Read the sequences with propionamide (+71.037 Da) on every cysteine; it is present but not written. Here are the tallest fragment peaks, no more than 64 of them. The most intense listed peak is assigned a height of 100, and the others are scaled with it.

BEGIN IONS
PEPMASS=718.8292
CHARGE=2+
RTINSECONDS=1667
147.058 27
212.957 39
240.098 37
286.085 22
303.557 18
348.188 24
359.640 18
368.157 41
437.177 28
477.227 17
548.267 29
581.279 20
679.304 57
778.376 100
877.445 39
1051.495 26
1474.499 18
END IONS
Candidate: EQQCVVMAENSK
Confidence: 0.99
Modified residues: only the fixed ones
Calculated monoisotopic mass: 1435.6436 Da
Mass error: +0.2 ppm
Explained intensity: 66%
Bonds covered: 7 of 11
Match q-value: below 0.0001
Organism: Bos taurus
Measured neutral mass: 1435.644 Da
Ion assignments:
ion	m/z
b2-H2O	240.098
y3	348.188
b3-H2O	368.157
y4	477.227
y5	548.267
y6	679.304
y7	778.376
y8	877.445
y9	1051.495

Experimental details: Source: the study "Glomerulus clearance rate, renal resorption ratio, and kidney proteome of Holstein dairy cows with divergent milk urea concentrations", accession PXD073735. Sample species: Bos taurus. Digestion protease: trypsin. Measured on Q Exactive HF.